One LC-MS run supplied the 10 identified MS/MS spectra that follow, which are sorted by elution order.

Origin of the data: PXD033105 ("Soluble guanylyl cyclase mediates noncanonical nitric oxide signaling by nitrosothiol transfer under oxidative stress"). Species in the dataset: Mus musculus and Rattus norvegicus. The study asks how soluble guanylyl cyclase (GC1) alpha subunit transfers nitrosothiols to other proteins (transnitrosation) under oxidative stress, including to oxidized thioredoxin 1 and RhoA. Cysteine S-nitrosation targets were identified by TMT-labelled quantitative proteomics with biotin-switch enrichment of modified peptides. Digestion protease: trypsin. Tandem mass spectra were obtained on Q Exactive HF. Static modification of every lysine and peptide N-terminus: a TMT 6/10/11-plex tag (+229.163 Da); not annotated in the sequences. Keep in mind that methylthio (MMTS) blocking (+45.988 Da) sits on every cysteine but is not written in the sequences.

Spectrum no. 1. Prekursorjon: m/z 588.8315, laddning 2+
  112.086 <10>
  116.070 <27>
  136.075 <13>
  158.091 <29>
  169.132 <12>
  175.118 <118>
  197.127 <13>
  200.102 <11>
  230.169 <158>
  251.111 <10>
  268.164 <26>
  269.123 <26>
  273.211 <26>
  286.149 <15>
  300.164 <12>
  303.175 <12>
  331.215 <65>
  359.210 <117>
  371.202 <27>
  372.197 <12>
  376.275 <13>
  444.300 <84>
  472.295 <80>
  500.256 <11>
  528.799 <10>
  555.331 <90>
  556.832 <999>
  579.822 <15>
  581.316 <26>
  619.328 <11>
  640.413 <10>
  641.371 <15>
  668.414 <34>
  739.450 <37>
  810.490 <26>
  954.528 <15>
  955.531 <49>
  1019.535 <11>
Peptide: EIM(ox)IAAQR
Certainty: near certain, 99%
Theoretical neutral mass: 1175.6535 Da | Matched intensity: 84% | Organism: Rattus norvegicus | Neutral mass: 1175.648 Da
Labelled peaks: 112.086 [immonium R-NH3] | 158.091 [y1-NH3] | 175.118 [y1] | 230.169 [intact tag] | 286.149 [y2-NH3] | 303.175 [y2] | 331.215 [a1] | 359.210 [b1] | 444.300 [a2] | 472.295 [b2] | 555.331 [b3-CH4SO] | 556.832 [precursor-CH4SO(2+)] | 579.822 [precursor-H2O(2+)] | 619.328 [b3] | 641.371 [y6-CH4SO] | 668.414 [b4-CH4SO] | 739.450 [b5-CH4SO] | 810.490 [b6-CH4SO]

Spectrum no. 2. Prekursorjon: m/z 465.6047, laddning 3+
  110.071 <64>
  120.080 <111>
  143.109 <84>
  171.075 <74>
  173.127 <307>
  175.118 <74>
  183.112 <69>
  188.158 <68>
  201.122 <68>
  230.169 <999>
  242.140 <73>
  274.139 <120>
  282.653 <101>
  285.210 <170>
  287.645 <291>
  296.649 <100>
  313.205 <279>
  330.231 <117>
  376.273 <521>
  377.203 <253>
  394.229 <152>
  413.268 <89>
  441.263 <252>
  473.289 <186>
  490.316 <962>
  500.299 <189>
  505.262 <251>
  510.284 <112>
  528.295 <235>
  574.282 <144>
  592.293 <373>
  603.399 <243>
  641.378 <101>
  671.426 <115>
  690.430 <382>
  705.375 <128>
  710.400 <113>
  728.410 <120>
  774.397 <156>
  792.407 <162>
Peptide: M(ox)QSLSLNK
Certainty: near certain, 99%
Theoretical neutral mass: 1393.8005 Da | Matched intensity: 70% | Neutral mass: 1393.792 Da
Labelled peaks: 173.127 [int SL-CO] | 183.112 [int SL-H2O] | 201.122 [int SL] | 230.169 [intact tag] | 376.273 [y1] | 377.203 [b1] | 441.263 [b2-CH4SO] | 473.289 [y2-NH3] | 490.316 [y2] | 505.262 [b2] | 528.295 [b3-CH4SO] | 574.282 [b3-H2O] | 592.293 [b3] | 603.399 [y3] | 641.378 [b4-CH4SO] | 690.430 [y4] | 705.375 [b4] | 728.410 [b5-CH4SO] | 774.397 [b5-H2O] | 792.407 [b5]

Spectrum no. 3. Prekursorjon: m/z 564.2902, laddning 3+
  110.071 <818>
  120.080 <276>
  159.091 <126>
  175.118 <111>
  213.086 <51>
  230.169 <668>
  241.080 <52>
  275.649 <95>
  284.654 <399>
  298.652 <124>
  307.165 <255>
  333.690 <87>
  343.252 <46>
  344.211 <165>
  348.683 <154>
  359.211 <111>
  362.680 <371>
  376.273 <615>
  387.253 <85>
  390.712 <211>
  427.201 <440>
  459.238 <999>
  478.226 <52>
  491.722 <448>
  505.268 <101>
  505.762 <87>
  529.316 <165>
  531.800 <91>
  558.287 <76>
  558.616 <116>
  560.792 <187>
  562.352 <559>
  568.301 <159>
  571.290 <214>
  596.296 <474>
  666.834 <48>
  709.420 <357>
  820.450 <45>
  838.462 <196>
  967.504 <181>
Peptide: NDHQEEFWK
Certainty: near certain, 99%
Theoretical neutral mass: 1689.8517 Da | Matched intensity: 74% | Organism: Rattus norvegicus | Neutral mass: 1689.849 Da
Labelled peaks: 110.071 [immonium H] | 120.080 [immonium F] | 159.091 [immonium W] | 230.169 [intact tag] | 298.652 [b3(2+)] | 344.211 [b1] | 362.680 [b4(2+)] | 376.273 [y1] | 427.201 [b5(2+)] | 459.238 [b2] | 491.722 [b6(2+)] | 558.287 [precursor-H2O(3+)] | 558.616 [precursor-NH3(3+)] | 562.352 [y2] | 568.301 [a3] | 596.296 [b3] | 709.420 [y3] | 820.450 [y4-H2O] | 838.462 [y4] | 967.504 [y5]

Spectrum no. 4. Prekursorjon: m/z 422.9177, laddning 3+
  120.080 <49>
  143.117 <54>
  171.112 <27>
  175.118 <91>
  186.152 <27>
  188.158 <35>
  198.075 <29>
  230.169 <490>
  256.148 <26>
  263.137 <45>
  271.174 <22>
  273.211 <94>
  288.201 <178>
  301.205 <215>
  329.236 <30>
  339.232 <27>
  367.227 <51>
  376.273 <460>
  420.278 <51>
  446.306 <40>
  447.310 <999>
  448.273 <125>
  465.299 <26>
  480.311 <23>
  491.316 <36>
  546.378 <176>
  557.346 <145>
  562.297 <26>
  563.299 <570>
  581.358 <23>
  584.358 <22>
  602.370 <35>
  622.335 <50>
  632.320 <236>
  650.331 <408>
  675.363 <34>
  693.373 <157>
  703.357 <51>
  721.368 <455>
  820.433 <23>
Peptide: AFDSAVAK
Certainty: near certain, 99%
Theoretical neutral mass: 1265.7385 Da | Matched intensity: 83% | Organism: Rattus norvegicus | Neutral mass: 1265.731 Da
Labelled peaks: 120.080 [immonium F] | 143.117 [int AV-CO] | 171.112 [int AV] | 230.169 [intact tag] | 273.211 [a1] | 301.205 [b1] | 376.273 [y1] | 420.278 [a2] | 447.310 [y2] | 448.273 [b2] | 546.378 [y3] | 563.299 [b3] | 622.335 [a4] | 632.320 [b4-H2O] | 650.331 [b4] | 693.373 [a5] | 703.357 [b5-H2O] | 721.368 [b5] | 820.433 [b6]

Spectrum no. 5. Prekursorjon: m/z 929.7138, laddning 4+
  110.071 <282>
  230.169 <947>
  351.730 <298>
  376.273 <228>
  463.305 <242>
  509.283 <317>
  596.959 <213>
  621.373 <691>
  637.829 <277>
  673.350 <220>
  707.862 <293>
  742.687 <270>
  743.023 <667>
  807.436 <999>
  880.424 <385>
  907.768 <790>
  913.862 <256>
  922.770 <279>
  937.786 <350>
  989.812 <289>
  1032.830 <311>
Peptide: KDEGEGAEASVGAGDHQEPSVETAVGESASK
Certainty: very likely, 90%
Theoretical neutral mass: 3714.8429 Da | Matched intensity: 67% | Organism: Rattus norvegicus | Neutral mass: 3714.826 Da
Labelled peaks: 110.071 [immonium H] | 230.169 [intact tag] | 351.730 [b2(2+)] | 376.273 [y1] | 463.305 [y2] | 509.283 [b5(2+)] | 621.373 [y4] | 637.829 [b8(2+)] | 673.350 [b9(2+)] | 707.862 [b10-H2O(2+)] | 742.687 [b18(3+)] | 743.023 [b18(3+) 13C] | 807.436 [y6]

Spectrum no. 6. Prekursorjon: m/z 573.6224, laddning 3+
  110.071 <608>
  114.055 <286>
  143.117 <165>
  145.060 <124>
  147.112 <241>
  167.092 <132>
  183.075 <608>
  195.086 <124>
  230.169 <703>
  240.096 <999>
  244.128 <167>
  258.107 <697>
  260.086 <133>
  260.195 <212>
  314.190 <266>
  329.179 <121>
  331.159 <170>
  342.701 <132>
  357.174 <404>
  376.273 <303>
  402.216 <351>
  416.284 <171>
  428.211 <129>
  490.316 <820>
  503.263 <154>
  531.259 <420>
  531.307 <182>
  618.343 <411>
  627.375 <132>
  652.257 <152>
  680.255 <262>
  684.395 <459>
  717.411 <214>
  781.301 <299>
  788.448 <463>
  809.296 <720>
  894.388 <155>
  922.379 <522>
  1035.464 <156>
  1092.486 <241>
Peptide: GDECELLGHNK
Certainty: near certain, 99%
Theoretical neutral mass: 1717.8533 Da | Matched intensity: 55% | Neutral mass: 1717.845 Da
Labelled peaks: 110.071 [immonium H] | 167.092 [int GH-CO] | 195.086 [int GH] | 230.169 [intact tag] | 314.190 [y3(2+)] | 342.701 [y4(2+)] | 376.273 [y1] | 402.216 [b2] | 490.316 [y2] | 503.263 [a3] | 531.259 [b3] | 627.375 [y3] | 652.257 [a4] | 680.255 [b4] | 684.395 [y4] | 781.301 [a5] | 809.296 [b5] | 894.388 [a6] | 922.379 [b6] | 1035.464 [b7] | 1092.486 [b8]

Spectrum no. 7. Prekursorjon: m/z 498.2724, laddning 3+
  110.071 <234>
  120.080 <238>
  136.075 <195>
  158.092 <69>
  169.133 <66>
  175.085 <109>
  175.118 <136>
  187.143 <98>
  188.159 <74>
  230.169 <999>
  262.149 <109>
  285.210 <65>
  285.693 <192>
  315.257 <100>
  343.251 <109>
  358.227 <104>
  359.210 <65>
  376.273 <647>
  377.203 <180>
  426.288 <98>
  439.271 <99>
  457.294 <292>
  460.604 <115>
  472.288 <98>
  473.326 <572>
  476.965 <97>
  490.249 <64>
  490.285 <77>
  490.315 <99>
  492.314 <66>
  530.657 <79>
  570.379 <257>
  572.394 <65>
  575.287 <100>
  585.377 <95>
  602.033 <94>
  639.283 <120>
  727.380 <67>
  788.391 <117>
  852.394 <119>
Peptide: M(ox)LCVNAPPK
Certainty: near certain, 99%
Theoretical neutral mass: 1491.8017 Da | Matched intensity: 53% | Neutral mass: 1491.795 Da
Labelled peaks: 230.169 [intact tag] | 285.693 [y3(2+)] | 376.273 [y1] | 377.203 [b1] | 426.288 [b2-CH4SO] | 473.326 [y2] | 490.285 [b2] | 570.379 [y3] | 575.287 [b3-CH4SO] | 639.283 [b3] | 788.391 [b5-CH4SO] | 852.394 [b5]

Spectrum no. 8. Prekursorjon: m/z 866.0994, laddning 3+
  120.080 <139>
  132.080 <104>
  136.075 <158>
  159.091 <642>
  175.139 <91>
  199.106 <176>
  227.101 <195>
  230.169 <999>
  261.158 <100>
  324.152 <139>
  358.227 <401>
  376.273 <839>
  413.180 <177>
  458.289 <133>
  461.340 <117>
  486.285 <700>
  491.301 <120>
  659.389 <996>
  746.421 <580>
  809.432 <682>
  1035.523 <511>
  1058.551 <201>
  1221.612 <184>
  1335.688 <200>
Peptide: QQPPEPEWIGDGEGTSPADK
Certainty: very likely, 90%
Theoretical neutral mass: 2595.2859 Da | Matched intensity: 87% | Neutral mass: 2595.276 Da
Labelled peaks: 159.091 [immonium W] | 199.106 [int PE-CO] | 227.101 [int PE] | 230.169 [intact tag] | 324.152 [int PPE] | 358.227 [b1] | 376.273 [y1] | 413.180 [int PEW] | 458.289 [a2] | 486.285 [b2] | 491.301 [y2] | 659.389 [y4] | 746.421 [y5] | 809.432 [b5] | 1035.523 [b7] | 1221.612 [b8]

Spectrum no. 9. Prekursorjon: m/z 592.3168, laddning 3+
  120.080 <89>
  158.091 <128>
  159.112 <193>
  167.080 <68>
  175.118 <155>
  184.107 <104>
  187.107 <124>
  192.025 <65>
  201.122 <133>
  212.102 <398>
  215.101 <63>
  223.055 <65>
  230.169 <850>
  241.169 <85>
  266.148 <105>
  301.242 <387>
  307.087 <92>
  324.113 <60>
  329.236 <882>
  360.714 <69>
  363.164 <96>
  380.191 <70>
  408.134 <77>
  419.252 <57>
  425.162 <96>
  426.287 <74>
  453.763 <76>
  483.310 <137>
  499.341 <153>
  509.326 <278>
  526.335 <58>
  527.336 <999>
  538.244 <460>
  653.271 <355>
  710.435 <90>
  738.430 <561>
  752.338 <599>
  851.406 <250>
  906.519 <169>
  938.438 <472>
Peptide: VPTPNVSVVDLTCR
Certainty: near certain, 99%
Theoretical neutral mass: 1773.9320 Da | Matched intensity: 87% | Neutral mass: 1773.929 Da
Labelled peaks: 158.091 [y1-NH3] | 159.112 [int VS-CO] | 175.118 [y1] | 184.107 [int PN-CO] | 187.107 [int VS] | 212.102 [int PN] | 215.101 [int VD] | 230.169 [intact tag] | 301.242 [a1] | 307.087 [y2-NH3] | 324.113 [y2] | 329.236 [b1] | 408.134 [y3-NH3] | 425.162 [y3] | 426.287 [b2] | 499.341 [a3] | 509.326 [b3-H2O] | 527.336 [b3] | 538.244 [y4] | 653.271 [y5] | 710.435 [a5] | 738.430 [b5] | 752.338 [y6] | 851.406 [y7] | 906.519 [b7-H2O] | 938.438 [y8]

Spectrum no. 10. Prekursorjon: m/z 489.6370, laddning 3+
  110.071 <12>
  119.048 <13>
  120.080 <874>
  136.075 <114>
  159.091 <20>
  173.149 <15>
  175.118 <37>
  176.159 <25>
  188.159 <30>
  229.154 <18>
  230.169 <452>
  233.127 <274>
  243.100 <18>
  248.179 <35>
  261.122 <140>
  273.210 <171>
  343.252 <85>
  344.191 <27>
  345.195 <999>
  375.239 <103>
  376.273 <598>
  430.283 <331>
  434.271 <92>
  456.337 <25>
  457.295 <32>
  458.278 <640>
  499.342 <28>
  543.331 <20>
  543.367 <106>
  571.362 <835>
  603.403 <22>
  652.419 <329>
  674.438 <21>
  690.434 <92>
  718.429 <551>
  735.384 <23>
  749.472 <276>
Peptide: DILFPYIK
Certainty: near certain, 99%
Theoretical neutral mass: 1465.8950 Da | Matched intensity: 90% | Organism: Rattus norvegicus | Neutral mass: 1465.889 Da
Labelled peaks: 120.080 [immonium F] | 136.075 [immonium Y] | 230.169 [intact tag] | 233.127 [int PY-CO] | 261.122 [int PY] | 345.195 [b1] | 375.239 [y4(2+)] | 376.273 [y1] | 430.283 [a2] | 458.278 [b2] | 543.367 [a3] | 571.362 [b3] | 652.419 [y3] | 690.434 [a4] | 718.429 [b4] | 749.472 [y4]